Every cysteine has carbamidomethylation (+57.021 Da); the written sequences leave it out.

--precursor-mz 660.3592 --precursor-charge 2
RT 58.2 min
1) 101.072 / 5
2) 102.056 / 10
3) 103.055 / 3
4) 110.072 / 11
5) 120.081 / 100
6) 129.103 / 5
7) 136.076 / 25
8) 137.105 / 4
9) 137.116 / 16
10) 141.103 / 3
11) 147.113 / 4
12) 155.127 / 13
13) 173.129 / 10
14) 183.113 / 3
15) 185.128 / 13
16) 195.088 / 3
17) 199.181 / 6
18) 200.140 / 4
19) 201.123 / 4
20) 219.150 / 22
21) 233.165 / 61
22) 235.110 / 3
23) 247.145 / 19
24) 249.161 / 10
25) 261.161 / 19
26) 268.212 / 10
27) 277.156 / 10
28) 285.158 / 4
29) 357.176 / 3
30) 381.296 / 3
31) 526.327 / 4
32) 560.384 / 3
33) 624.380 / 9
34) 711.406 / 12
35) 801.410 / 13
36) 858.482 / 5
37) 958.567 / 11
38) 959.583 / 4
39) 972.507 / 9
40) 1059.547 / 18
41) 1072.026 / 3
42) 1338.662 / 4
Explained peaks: 120.081 -> immonium F, 137.116 -> y1-H2O, 155.127 -> y1, 233.165 -> a2, 235.110 -> internal-FS, 261.161 -> b2, 268.212 -> y2, 357.176 -> internal-GADL, 381.296 -> y3, 624.380 -> y6, 711.406 -> y7, 858.482 -> y8, 1059.547 -> y10
Assignment: LFSNFSGADLLK(+8)
Posterior probability: 0.99
Modified residues: a heavy SILAC label on K12
Chemical formula: C55[13C]6H94N12[15N]2O18
Theoretical neutral mass: 1318.7013 Da
Explained intensity: 54%
Bonds covered: 7 of 11
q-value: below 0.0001
From protein: Upstream-binding protein 1 (UBP1, Q9NZI7)
Protein positions: 388-399
Order taken from the database: L1-F2, S3-N4, G7-D9

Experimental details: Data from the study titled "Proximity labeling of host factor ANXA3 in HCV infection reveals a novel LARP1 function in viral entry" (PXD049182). Experimental condition: organism: Homo sapiens; hepatitis C virus; strain: Huh7.5; material: cell lysate streptavidin pull-down; extract: biotinylated proteins, streptavidin enrichment, in-gel trypsin digest. The protease here was trypsin. Which instrument and fragmentation? Q Exactive and HCD.